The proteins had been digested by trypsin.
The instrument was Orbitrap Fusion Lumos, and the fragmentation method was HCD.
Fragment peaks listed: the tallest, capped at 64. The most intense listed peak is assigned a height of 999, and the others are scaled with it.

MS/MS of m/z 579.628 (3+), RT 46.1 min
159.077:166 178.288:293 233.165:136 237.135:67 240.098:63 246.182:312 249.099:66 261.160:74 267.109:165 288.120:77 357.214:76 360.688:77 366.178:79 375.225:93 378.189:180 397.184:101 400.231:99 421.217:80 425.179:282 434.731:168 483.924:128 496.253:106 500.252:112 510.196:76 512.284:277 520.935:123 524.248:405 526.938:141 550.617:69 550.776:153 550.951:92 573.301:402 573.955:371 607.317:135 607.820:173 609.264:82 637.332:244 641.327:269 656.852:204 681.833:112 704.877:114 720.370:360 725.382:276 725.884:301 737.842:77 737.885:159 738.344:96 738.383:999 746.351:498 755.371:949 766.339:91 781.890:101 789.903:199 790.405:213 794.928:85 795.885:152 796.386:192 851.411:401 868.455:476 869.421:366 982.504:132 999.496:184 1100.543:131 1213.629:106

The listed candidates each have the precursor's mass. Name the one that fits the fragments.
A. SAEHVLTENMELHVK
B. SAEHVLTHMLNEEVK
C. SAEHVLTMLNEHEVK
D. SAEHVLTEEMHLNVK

C

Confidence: 0.99
Peak annotations: 246.182 [y2] | 375.225 [y3] | 512.284 [y4] | 641.327 [y5] | 755.371 [y6] | 378.189 [y6++] | 868.455 [y7] | 434.731 [y7++] | 999.496 [y8] | 500.252 [y8++] | 1100.543 [y9] | 550.776 [y9++] | 1213.629 [y10] | 607.317 [y10++] | 656.852 [y11++] | 725.382 [y12++] | 483.924 [y12+++] | 789.903 [y13++] | 526.938 [y13+++] | 550.617 [y14+++] | 159.077 [b2] | 288.120 [b3] | 425.179 [b4] | 524.248 [b5] | 637.332 [b6] | 738.383 [b7] | 869.421 [b8] | 982.504 [b9] | 681.833 [b12++] | 746.351 [b13++] | 795.885 [b14++] | 357.214 [y3-H2O] | 738.344 [y6-NH3] | 720.370 [b7-H2O] | 360.688 [b7-H2O++] | 851.411 [b8-H2O] | 737.842 [b13-NH3++] | 397.184 [a4] | 496.253 [a5] | 573.955 [p-NH3+++] | 237.135 [internal-HV] | 249.099 [internal-EH-H2O] | 267.109 [internal-EH] | 366.178 [internal-EHV] | 510.196 [internal-NEHE] | 550.951 [y14+++ 13C] | 607.820 [y10++ 13C] | 725.884 [y12++ 13C] | 790.405 [y13++ 13C] | 796.386 [b14++ 13C]